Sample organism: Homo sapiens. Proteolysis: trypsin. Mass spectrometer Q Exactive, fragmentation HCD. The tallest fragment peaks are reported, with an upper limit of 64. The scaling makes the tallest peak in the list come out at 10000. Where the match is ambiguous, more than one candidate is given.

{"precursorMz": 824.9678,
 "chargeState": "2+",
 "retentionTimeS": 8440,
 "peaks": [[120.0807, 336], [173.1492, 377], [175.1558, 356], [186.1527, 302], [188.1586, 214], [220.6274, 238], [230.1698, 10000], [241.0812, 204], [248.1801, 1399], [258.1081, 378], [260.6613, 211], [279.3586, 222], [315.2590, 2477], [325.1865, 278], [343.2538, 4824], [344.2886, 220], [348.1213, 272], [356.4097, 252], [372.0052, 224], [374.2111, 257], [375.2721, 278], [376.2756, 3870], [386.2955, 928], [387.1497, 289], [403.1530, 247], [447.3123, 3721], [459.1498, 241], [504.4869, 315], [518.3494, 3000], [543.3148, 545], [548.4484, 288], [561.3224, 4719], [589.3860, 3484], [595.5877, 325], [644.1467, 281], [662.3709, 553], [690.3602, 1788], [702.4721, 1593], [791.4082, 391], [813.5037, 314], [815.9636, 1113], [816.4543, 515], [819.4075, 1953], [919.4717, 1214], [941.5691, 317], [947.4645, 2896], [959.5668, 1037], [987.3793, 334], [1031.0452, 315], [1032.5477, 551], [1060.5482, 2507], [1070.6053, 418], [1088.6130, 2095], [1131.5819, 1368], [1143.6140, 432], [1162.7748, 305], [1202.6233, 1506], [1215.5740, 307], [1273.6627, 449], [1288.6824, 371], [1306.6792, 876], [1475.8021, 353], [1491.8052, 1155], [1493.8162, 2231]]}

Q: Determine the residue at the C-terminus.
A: Lysine, symbol K.

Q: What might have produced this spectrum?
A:
- [+229.1629]-LW[+31.9898]EEQLAAAK[+229.1629] [90%]

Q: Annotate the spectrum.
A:
tag ion 230.1698
b1 343.2538
b2 561.3224
y1 376.2756
y2 447.3123
y4 589.3860
y3 518.3494
b5 947.4645
b6 1060.5482
a1 315.2590
y8 1088.6130
b4 819.4075
b3 690.3602
y5 702.4721
b8 1202.6233
b7 1131.5819
a5 919.4717
precursor-H2O(2+) 815.9636
y7 959.5668
y9 1306.6792
a3 662.3709
a6 1032.5477
b2-H2O 543.3148
precursor-NH3(2+) 816.4543
b9 1273.6627
y8-H2O 1070.6053
a4 791.4082
internal EQ 258.1081
y9-H2O 1288.6824
y6-NH3 813.5037
internal EEQ 387.1497
internal W[+31.9898]E 348.1213

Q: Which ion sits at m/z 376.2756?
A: It is y1 at m/z 376.2756: the last residue (K), charge 1+.

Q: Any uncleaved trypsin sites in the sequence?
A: None.